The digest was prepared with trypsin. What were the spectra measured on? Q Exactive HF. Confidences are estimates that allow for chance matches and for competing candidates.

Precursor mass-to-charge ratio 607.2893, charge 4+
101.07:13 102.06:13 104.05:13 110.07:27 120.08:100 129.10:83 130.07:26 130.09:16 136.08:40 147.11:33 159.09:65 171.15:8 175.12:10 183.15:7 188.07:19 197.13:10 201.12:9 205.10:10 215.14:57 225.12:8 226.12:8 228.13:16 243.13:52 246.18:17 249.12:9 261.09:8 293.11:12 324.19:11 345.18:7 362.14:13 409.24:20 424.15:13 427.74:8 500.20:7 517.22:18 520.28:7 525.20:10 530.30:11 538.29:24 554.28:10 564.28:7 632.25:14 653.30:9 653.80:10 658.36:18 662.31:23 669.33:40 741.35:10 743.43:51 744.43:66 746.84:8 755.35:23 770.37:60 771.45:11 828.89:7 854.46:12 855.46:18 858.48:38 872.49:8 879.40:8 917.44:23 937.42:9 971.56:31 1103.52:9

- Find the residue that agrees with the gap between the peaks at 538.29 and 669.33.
  The residue matching the gap of 131.04 is methionine (M), residue mass 131.04.

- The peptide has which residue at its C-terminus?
  K = lysine.

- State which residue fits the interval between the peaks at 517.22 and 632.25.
  It works out to 115.03, which fits aspartate (D) (residue mass 115.03).

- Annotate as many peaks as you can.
  m/z 102.06: E immonium
m/z 104.05: M immonium
m/z 110.07: H immonium
m/z 120.08: F immonium
m/z 129.10: y1-18
m/z 130.09: y1-17
m/z 136.08: Y immonium
m/z 147.11: y1
m/z 159.09: W immonium
m/z 246.18: y2
m/z 249.12: internal FT
m/z 261.09: internal ME
m/z 293.11: internal EY
m/z 345.18: b3
m/z 362.14: internal TME
m/z 409.24: y3
m/z 424.15: internal MEY
m/z 500.20: b5-17
m/z 517.22: b5
m/z 520.28: y4-18
m/z 525.20: internal TMEY
m/z 538.29: y4
m/z 554.28: b10^2
m/z 564.28: internal PIHSE
m/z 632.25: b6
m/z 653.30: b12-18^2
m/z 653.80: b12-17^2
m/z 662.31: b12^2
m/z 669.33: y5
m/z 746.84: b13-17^2
m/z 755.35: b13^2
m/z 770.37: y6
m/z 828.89: b14^2
m/z 917.44: y7
m/z 1103.52: y8

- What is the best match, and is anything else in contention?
  KTDGDDKPIHSEWFTMEYVK - 99%

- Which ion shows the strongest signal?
  m/z 120.08 corresponds to F immonium, i.e. the immonium ion of phenylalanine.